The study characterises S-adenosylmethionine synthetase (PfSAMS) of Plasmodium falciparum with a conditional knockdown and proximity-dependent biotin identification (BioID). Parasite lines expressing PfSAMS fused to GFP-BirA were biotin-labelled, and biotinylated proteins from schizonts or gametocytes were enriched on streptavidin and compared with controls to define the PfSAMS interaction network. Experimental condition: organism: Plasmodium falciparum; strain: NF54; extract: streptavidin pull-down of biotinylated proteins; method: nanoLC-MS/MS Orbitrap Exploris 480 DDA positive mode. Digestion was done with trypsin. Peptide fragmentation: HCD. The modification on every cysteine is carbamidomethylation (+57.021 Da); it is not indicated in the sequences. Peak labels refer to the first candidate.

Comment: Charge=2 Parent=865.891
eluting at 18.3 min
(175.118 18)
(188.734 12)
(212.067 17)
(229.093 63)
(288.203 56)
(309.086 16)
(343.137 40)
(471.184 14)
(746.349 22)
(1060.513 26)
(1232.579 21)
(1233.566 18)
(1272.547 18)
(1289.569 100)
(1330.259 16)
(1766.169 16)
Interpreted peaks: y1 (175.118); b2-17 (212.067); b2 (229.093); y2 (288.203); b3 (343.137); y6 (746.349); y9 (1060.513); y12-17 (1272.547); y12 (1289.569)
Peptide: NNNVGGDNSINNDDIR (fairly high)
Chemical formula: C66H107N25O30
Calculated monoisotopic mass: 1729.7616 Da
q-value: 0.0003
Order not shown by the fragments: G5-D7, N8-I10, N11-D14